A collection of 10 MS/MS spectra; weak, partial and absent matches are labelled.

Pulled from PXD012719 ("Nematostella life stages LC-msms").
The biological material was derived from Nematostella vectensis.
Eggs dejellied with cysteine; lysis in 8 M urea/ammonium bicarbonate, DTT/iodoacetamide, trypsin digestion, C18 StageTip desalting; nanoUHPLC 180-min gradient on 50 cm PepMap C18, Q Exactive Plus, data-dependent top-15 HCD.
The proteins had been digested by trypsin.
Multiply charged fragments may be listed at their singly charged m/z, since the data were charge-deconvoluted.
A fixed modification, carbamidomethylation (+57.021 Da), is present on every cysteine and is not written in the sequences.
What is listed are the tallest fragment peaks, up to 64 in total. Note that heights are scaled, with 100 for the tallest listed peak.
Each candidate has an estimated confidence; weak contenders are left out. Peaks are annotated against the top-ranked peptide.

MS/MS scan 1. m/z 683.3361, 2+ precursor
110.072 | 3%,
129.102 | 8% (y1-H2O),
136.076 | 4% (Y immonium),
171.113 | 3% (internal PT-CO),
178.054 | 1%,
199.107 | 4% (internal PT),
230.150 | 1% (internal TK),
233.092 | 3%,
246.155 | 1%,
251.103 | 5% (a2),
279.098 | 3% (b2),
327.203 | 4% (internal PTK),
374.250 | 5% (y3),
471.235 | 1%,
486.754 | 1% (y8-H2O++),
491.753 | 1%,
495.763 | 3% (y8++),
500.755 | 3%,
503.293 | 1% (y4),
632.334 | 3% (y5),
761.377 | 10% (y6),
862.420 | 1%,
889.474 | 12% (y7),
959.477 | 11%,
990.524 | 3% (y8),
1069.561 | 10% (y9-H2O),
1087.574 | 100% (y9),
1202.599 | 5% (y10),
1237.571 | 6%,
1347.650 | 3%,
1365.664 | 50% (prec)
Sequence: YDPTKEEEARK
Certainty: 0.99
Elemental formula: C58H92N16O22 | Calculated mass: 1364.6572 Da

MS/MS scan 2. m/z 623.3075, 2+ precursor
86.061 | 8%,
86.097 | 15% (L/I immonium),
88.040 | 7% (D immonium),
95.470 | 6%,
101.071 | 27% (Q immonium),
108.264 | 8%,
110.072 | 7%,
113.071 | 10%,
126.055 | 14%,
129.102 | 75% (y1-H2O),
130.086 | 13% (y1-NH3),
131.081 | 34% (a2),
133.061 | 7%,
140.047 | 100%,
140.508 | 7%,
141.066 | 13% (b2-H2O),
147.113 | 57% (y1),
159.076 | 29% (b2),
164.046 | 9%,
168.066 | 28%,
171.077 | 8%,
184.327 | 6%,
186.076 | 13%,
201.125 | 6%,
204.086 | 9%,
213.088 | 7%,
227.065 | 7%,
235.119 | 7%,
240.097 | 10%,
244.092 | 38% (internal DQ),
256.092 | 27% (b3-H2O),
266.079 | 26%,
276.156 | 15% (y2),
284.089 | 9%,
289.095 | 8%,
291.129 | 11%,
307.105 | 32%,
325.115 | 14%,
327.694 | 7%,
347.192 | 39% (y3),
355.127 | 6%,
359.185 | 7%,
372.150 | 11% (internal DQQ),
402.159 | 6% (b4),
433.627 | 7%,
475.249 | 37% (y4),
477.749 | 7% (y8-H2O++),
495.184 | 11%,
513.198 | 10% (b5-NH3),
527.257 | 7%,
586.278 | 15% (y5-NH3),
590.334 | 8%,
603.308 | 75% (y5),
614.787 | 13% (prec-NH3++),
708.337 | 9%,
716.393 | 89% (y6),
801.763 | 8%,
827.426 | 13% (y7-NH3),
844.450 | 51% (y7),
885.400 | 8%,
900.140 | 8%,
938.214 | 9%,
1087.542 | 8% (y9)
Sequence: GTDQQIQQAEK
Certainty: 0.99
Elemental formula: C50H84N16O21 | Calculated mass: 1244.5997 Da

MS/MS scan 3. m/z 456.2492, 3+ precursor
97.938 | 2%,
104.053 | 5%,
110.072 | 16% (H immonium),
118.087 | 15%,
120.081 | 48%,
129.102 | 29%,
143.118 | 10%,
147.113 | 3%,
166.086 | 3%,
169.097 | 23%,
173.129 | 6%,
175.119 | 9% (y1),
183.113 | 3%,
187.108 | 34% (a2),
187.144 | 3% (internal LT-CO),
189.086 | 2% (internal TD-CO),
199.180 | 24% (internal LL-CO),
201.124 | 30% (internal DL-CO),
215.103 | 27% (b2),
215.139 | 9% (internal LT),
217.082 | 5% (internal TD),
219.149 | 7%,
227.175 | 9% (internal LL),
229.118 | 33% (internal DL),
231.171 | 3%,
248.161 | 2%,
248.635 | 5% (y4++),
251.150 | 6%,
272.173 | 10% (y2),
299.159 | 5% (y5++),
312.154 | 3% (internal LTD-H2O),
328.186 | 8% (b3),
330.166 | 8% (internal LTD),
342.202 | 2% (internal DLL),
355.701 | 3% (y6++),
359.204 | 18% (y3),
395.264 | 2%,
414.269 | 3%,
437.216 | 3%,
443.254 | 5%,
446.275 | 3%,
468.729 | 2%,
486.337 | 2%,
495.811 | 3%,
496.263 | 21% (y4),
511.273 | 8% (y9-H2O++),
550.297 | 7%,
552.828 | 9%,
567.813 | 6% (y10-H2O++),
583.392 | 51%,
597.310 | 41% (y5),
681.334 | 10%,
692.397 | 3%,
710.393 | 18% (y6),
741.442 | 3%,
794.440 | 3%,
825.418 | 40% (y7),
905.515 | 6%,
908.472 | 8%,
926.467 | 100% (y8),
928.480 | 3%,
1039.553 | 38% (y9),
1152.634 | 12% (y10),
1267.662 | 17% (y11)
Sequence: VDLLTDITHSPR
Certainty: 0.99
Elemental formula: C59H99N17O20 | Calculated mass: 1365.7252 Da

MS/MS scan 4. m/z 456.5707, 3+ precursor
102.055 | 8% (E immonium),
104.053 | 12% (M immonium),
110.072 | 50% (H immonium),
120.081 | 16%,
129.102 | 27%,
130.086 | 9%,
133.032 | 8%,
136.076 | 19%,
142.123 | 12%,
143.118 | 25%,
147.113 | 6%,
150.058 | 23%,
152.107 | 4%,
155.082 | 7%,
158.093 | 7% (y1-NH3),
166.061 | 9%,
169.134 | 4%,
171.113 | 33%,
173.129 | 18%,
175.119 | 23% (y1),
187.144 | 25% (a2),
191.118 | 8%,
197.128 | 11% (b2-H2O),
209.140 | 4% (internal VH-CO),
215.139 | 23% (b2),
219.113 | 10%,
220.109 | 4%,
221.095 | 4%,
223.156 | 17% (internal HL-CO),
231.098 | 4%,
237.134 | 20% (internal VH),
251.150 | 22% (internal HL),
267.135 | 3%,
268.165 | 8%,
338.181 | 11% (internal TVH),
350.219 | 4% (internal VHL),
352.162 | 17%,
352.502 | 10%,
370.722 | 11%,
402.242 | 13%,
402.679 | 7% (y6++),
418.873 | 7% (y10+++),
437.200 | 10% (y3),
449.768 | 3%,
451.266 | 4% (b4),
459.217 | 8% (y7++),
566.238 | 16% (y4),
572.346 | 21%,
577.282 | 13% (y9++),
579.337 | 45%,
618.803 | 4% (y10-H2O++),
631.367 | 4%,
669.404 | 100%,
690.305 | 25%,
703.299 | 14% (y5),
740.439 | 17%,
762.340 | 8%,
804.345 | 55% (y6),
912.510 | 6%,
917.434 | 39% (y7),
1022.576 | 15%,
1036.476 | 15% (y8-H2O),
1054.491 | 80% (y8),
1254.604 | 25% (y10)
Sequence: LTVHLTHEMMR
Certainty: 0.99
Elemental formula: C58H98N18O16S2 | Calculated mass: 1366.6850 Da

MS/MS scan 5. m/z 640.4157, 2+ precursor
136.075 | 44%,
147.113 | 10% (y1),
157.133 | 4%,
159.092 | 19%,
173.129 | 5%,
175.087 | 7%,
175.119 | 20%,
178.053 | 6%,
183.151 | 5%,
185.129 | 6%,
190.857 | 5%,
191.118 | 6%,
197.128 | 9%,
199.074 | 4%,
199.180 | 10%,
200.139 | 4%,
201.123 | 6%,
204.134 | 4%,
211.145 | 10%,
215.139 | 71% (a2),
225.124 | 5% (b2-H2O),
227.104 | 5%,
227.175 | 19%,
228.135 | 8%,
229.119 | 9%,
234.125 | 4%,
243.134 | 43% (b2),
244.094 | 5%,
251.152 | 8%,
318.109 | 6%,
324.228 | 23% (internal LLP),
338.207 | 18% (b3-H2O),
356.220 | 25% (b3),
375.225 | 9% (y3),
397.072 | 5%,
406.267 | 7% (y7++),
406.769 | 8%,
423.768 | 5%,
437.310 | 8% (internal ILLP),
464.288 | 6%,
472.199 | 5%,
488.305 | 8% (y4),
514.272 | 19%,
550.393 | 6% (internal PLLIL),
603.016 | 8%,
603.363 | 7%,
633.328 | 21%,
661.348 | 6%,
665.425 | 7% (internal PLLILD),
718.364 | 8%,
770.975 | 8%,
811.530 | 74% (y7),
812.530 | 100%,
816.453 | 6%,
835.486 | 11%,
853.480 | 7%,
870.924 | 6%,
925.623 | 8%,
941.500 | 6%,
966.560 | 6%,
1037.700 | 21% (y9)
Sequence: EILLPLLILDK
Certainty: 0.99
Elemental formula: C62H110N12O16 | Calculated mass: 1278.8163 Da

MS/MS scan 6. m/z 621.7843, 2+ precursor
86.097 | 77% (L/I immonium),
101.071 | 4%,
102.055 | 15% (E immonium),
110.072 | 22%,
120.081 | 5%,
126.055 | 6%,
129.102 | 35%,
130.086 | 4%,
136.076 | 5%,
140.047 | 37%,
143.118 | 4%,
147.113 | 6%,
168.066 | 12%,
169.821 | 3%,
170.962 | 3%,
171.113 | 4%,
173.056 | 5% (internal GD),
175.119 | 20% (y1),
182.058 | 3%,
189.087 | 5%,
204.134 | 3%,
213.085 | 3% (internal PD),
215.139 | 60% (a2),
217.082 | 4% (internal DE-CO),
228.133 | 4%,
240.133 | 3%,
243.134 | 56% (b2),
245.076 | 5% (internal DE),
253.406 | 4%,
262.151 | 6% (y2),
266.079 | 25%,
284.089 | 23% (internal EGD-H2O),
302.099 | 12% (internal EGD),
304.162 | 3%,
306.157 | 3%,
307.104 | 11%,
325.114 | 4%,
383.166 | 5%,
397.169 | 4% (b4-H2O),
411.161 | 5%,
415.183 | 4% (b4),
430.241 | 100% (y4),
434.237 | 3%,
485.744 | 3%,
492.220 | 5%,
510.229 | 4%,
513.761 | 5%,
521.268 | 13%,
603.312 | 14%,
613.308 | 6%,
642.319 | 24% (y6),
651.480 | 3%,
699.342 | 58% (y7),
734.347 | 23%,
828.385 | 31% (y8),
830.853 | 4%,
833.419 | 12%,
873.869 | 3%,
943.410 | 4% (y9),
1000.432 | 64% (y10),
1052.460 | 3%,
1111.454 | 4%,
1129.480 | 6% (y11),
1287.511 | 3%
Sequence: IEGDEGPDPASR
Certainty: 0.99
Elemental formula: C50H79N15O22 | Calculated mass: 1241.5524 Da

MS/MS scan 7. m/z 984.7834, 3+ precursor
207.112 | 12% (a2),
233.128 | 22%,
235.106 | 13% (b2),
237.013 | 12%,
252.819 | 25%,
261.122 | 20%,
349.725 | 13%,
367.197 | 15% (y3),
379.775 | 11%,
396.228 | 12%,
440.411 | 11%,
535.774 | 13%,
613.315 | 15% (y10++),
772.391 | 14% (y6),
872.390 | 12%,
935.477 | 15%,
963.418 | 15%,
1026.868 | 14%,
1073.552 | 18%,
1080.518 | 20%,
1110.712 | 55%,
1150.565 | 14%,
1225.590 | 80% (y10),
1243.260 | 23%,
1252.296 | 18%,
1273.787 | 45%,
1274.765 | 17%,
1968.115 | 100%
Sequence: AYEMSVGYFTTNDFTPDQIYELGYK
Certainty: 0.60

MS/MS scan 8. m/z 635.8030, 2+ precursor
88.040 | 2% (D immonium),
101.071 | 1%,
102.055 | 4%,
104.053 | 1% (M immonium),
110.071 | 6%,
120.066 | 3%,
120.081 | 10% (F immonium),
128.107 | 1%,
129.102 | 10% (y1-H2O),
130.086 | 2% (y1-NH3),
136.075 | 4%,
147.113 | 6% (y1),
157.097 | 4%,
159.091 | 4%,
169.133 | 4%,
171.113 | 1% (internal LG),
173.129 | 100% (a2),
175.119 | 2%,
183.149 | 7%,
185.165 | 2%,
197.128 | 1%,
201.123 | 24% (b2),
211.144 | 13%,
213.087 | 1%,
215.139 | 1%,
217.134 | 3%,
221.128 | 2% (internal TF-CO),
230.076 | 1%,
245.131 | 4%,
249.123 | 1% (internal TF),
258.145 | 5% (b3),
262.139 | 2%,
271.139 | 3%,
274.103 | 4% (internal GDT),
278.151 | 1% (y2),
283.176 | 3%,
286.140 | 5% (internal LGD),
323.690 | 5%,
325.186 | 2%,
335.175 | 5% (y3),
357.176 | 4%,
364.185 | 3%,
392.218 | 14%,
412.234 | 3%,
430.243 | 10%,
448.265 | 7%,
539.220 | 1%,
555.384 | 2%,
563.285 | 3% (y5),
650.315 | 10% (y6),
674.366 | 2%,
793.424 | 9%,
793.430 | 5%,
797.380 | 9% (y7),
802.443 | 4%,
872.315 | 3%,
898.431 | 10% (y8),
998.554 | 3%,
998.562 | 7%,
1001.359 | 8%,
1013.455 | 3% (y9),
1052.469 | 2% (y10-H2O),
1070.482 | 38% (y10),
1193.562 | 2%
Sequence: SLGDTFSDLGMK
Certainty: 0.99
Elemental formula: C54H87N13O20S | Calculated mass: 1269.5911 Da

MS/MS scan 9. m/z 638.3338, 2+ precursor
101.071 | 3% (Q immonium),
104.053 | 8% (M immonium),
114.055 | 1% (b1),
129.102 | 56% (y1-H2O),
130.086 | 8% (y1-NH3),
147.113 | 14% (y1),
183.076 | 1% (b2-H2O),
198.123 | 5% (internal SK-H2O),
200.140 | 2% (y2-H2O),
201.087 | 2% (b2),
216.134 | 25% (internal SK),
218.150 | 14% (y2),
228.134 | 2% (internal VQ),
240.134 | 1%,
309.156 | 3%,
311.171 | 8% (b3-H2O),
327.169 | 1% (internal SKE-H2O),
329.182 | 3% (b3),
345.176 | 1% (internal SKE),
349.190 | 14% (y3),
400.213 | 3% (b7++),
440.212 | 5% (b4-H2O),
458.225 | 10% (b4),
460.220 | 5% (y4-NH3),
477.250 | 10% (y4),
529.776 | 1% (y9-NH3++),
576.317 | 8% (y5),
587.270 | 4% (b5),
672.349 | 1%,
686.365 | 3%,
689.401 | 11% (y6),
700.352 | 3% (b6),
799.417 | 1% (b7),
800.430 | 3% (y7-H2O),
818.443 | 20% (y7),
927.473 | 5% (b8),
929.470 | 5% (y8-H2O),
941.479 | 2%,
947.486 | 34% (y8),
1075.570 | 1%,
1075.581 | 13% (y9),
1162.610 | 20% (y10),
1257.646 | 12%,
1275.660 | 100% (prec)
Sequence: [Acetyl]-ASKEELVQMAK
Certainty: 0.99
Elemental formula: C54H94N14O19S | Calculated mass: 1274.6540 Da

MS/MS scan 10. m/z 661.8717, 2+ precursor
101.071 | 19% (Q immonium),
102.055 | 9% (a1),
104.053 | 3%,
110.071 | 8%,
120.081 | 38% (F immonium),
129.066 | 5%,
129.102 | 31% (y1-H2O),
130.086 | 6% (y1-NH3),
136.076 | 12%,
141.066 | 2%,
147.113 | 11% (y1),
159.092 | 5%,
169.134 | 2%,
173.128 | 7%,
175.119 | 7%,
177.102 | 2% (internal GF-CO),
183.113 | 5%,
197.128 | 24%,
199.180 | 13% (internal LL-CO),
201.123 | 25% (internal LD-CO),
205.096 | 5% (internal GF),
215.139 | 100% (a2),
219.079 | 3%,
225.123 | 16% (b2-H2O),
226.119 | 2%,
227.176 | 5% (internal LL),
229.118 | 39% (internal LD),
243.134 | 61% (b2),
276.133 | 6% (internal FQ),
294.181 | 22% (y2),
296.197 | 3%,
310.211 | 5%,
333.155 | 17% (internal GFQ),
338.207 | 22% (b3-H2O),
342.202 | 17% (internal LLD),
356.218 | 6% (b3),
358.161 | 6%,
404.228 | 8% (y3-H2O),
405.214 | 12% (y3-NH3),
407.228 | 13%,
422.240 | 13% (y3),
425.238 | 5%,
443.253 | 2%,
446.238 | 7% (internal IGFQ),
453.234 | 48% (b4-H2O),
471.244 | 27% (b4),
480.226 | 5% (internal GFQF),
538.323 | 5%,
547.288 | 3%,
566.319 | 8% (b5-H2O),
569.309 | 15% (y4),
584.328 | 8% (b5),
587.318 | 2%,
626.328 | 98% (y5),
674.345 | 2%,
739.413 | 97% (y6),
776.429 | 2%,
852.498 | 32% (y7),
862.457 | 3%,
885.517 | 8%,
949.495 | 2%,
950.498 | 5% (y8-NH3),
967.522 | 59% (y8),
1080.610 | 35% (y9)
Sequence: ELLDIIGFQFK
Certainty: 0.99
Elemental formula: C64H99N13O17 | Calculated mass: 1321.7282 Da